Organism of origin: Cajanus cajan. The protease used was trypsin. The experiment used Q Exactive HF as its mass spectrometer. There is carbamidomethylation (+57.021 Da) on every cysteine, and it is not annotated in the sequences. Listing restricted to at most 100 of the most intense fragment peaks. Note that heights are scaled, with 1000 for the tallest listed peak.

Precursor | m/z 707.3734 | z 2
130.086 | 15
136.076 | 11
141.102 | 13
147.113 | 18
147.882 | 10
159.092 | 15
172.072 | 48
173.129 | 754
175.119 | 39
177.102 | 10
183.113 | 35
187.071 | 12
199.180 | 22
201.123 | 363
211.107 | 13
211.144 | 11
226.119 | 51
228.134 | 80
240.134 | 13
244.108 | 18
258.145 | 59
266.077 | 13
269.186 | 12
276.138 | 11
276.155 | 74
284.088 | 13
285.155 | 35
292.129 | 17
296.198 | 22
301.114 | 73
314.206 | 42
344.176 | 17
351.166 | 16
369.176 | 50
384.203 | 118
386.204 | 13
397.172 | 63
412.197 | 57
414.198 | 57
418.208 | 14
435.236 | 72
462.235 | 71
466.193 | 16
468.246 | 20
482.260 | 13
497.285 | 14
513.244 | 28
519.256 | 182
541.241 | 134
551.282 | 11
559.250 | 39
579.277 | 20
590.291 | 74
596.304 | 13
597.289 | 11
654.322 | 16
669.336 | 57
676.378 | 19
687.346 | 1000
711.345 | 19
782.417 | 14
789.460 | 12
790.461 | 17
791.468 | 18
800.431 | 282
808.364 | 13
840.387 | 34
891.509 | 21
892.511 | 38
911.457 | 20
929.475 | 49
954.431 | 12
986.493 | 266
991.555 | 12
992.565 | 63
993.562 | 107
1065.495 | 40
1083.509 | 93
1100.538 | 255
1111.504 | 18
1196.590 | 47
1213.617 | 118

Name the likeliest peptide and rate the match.
SIINGELPAGWEK (0.99)

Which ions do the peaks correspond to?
{"y1-NH3": 130.09, "y1": 147.11, "immonium W": 159.09, "internal NG": 172.07, "a2": 173.13, "b2-H2O": 183.11, "internal GE": 187.07, "b2": 201.12, "internal LP": 211.14, "internal PAG": 226.12, "internal IN": 228.13, "internal GW": 244.11, "y2-H2O": 258.15, "y2": 276.16, "internal ING": 285.16, "b3-H2O": 296.20, "internal NGE": 301.11, "b3": 314.21, "y6^2+": 344.18, "internal PAGW": 412.20, "internal INGE": 414.20, "y3": 462.24, "b5-NH3": 468.25, "y4": 519.26, "internal PAGWE": 541.24, "y5": 590.29, "b6-H2O": 596.30, "b6-NH3": 597.29, "y6-H2O": 669.34, "y6": 687.35, "y7-H2O": 782.42, "y7": 800.43, "y8-H2O": 911.46, "y8": 929.48, "y9": 986.49, "y10-NH3": 1083.51, "y10": 1100.54, "y11-NH3": 1196.59, "y11": 1213.62}

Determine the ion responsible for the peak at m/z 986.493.
m/z 986.493 is due to y9, that is, the last 9 residues (GELPAGWEK), charge 1+.